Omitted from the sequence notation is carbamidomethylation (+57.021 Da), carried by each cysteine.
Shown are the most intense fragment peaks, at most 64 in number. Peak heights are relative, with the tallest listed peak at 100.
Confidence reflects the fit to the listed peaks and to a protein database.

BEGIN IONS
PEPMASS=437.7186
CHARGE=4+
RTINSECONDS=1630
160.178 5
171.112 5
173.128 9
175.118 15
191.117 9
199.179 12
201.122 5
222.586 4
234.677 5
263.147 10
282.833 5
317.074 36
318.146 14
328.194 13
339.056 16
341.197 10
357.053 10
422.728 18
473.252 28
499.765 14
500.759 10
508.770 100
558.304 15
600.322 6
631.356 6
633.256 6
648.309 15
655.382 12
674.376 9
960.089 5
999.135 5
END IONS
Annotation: [(175.118, "y1 +R"), (341.197, "y5²⁺"), (422.728, "y6²⁺ +Y"), (473.252, "y7²⁺ +T"), (508.770, "y8²⁺ +A"), (558.304, "y9²⁺ +V"), (318.146, "b3 +M[Oxidation]GL"), (633.256, "b6 +ADE"), (499.765, "y8-H2O²⁺"), (171.112, "GL internal")]
Likeliest peptide: M[Oxidation]GLADEVATYHRVNR
P(correct): 99%
Modifications: oxidation on M1; Elemental formula: C73H118N24O24S; Error: -1.1 ppm; Intensity explained: 52%; From protein: Geranylgeranyl reductase (MSMEI_0998, I7G7T9); Precursor neutral mass: 1746.845 Da

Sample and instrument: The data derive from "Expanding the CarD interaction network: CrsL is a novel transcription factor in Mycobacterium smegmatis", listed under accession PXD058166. Species of origin: Mycolicibacterium smegmatis. FLAG pull-downs were used to find interaction partners of the essential transcription factor CarD and of ApeB in Mycobacterium smegmatis. Eluates from CarD-FLAG, ApeB-FLAG and untagged wild-type strains were analysed at exponential and stationary growth phase, one run each. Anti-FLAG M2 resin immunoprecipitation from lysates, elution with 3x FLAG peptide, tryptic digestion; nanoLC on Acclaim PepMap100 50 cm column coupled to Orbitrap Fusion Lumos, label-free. Cleavage enzyme: trypsin. Fragmentation: HCD; instrument: Orbitrap Fusion Lumos.